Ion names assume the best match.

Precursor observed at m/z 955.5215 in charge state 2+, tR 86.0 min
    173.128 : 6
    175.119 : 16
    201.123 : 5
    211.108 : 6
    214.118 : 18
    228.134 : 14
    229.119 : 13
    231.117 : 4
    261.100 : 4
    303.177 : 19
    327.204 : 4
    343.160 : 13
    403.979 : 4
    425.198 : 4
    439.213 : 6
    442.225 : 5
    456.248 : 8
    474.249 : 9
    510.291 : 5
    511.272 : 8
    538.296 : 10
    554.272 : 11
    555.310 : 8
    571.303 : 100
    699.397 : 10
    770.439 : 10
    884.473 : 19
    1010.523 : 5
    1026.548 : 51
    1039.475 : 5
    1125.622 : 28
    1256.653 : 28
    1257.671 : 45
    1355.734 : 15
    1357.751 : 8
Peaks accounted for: 571.30 is y5, 1026.55 is b10, 1125.62 is y11, 1256.65 is y12, 884.47 is b8, 214.12 is b2, 175.12 is y1, 1355.73 is y13, 228.13 is NL internal, 229.12 is LD internal, 343.16 is NLD internal, 554.27 is y5-NH3, 699.40 is y6, 538.30 is b5-NH3, 770.44 is y7, 474.25 is y4, 555.31 is b5, 456.25 is NLDL internal, 201.12 is LD-CO internal, 442.23 is b4, 327.20 is b3, 261.10 is y2-NH3, 425.20 is b4-NH3, 231.12 is VM internal
Best hit: VNLDLVMVAANAKPPVCR
Estimated confidence: 99%
Other possibilities: none close
Elemental formula: C83H144N24O23S2
Calculated monoisotopic mass: 1909.0278 Da
Intensity explained: 78%
Bonds covered: 13 of 17
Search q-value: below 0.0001
Taxon: Priestia megaterium
Neutral mass: 1909.028 Da

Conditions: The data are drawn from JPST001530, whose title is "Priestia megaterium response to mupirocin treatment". The sample material stems from Priestia megaterium NBRC 15308 = ATCC 14581. Conditions of this sample: strain: NBRC 15308 (ATCC 14581). Digestion of the proteins employed trypsin. The spectra were recorded on Q Exactive.